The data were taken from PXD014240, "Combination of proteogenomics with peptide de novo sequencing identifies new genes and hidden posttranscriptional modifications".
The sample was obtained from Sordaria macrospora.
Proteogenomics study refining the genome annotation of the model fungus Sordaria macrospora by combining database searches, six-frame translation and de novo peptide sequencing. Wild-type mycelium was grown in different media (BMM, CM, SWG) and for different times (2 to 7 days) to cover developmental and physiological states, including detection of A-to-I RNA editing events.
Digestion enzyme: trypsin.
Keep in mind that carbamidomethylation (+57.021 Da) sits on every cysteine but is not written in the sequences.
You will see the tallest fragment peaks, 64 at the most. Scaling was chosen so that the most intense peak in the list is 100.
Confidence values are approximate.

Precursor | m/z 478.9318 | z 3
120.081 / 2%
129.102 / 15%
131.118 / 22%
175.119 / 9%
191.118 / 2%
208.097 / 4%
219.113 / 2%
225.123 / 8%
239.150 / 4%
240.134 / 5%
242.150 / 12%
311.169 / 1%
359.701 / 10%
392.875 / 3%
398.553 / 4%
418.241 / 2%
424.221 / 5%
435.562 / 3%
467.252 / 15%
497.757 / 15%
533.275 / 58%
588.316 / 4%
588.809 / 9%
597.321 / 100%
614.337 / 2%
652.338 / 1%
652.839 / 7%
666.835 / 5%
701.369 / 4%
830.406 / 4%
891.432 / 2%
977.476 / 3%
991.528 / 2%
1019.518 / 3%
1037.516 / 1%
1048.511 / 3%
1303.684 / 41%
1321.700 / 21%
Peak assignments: immonium F at 120.081 | y1 at 175.119 | int. AF-CO at 191.118 | int. AF at 219.113 | b2-NH3 at 225.123 | b2 at 242.150 | y7++ at 359.701 | y11+++ at 398.553 | y4 at 418.241 | y8++ at 424.221 | y9++ at 497.757 | y10++ at 533.275 | y11-H2O++ at 588.316 | y11-NH3++ at 588.809 | y11++ at 597.321 | y6-NH3 at 614.337 | y12-NH3++ at 652.839 | y7-NH3 at 701.369 | y8-NH3 at 830.406 | y9-NH3 at 977.476 | y10-NH3 at 1048.511 | y12-H2O at 1303.684 | y12 at 1321.700
Putative peptide: LQKAFESGRGSVR 99%
Mods: none | Chemical formula: C61H103N21O19 | Intensity explained: 79% | Bond coverage: 8 of 12 | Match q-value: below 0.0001 | From protein: Translation elongation factor IF5A C-terminal domain-containing protein (SMACR_01601, A0A8S8ZZ67) | Protein positions: 141-153 | Species: Sordaria macrospora | Observed mass: 1433.774 Da | Residues the ladder does not order: S7-R9, G10-V12